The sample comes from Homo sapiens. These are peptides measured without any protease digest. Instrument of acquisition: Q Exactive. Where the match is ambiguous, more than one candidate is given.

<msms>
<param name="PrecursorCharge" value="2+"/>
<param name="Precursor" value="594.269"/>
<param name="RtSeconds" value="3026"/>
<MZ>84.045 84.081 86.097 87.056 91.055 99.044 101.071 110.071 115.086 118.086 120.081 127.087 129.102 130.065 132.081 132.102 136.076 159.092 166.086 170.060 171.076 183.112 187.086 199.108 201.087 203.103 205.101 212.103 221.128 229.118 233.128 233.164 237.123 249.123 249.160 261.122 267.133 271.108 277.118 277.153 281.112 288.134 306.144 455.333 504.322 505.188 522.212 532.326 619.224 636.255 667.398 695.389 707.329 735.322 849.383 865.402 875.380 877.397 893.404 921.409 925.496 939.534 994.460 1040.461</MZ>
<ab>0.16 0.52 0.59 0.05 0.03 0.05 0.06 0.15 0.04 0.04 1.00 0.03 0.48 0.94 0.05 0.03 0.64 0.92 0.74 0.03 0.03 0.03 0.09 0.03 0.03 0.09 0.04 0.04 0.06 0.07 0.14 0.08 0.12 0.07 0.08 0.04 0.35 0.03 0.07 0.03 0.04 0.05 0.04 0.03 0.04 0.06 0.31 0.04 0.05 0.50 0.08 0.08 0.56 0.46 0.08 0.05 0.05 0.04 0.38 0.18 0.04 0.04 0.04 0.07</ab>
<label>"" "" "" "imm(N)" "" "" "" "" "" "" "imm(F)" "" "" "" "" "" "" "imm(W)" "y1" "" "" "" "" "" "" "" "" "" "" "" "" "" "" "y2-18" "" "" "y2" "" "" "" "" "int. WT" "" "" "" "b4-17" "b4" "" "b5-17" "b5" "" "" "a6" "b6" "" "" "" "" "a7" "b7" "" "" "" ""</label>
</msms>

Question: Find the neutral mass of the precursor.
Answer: With 1.00728 as the proton mass, (m/z − 1.00728) × 2 = 1186.523 Da.

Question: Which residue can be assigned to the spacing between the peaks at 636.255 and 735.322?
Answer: The two peaks differ by 99.067; this matches valine (V), residue mass 99.068.

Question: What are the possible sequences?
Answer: RFCDNVWTF
Conf.: 0.99
Could also be: none found

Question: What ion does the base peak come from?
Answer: At m/z 120.081 the ion is imm(F), which denotes the immonium ion of phenylalanine.

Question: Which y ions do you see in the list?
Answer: y1 and y2.